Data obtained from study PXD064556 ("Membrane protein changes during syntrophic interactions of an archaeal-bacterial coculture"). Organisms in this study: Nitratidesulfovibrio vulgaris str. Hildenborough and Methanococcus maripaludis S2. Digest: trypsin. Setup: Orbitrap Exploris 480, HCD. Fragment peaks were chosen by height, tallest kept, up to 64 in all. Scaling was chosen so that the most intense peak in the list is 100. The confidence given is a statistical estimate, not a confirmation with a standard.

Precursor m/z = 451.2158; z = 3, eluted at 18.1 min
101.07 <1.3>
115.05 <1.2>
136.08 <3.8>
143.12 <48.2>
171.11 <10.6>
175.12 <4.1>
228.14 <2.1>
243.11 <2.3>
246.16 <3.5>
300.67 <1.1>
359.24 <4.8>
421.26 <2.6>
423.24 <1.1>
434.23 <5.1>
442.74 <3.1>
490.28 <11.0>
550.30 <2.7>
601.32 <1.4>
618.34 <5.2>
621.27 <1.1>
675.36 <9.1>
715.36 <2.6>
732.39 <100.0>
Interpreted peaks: 175.12 y1 +R, 421.26 y3 +FV, 550.30 y4 +E, 621.27 b6-18, 136.08 immonium Y
Peptide: VHEDGTYEFVR 0.90
Modified residues: none
Elemental formula: C60H86N16O20
Theoretical neutral mass: 1350.6204 Da
Precursor error: +3.8 ppm
Cleavages seen: 3 of 10
Taxon: Nitratidesulfovibrio vulgaris
Likely also present: GIGGQMLAR, charge 2, m/z 451.75; its peaks: 171.11 b2, 228.14 b3, 246.16 y2, 359.24 y3, 490.28 y4, 618.34 y5, 675.36 y6, 732.39 y7